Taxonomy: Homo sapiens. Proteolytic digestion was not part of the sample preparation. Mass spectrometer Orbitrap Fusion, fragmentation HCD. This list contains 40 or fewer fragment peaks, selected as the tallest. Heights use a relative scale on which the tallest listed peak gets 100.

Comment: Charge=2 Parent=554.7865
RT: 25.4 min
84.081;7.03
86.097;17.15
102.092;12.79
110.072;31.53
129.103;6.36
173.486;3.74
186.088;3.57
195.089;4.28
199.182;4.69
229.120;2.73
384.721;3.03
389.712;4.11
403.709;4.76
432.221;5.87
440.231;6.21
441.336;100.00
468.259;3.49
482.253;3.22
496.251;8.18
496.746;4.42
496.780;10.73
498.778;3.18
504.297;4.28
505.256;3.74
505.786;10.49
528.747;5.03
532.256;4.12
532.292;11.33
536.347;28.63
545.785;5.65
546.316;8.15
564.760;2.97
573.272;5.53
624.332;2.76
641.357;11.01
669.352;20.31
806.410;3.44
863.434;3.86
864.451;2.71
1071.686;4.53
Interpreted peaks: y4 at 440.231 | b4 at 532.292 | b5 +H at 669.352 | b6 +H at 806.410 | b6 2+ at 403.709 | b7 +G at 863.434 | b7 2+ at 432.221 | b8 2+ +Q at 496.251 | y2-NH3 at 229.120 | a4 at 504.297 | a5 at 641.357 | precursor-H2O 2+ at 545.785 | imm. H at 110.072
ID: RVFEHHGQV
Estimated confidence: 0.99
Elemental formula: C49H73N17O13; Monoisotopic mass: 1107.5574 Da; Precursor error: +1.0 ppm; Explained intensity: 31%; Cleavages seen: 5 of 8; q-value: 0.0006; Observed mass: 1107.558 Da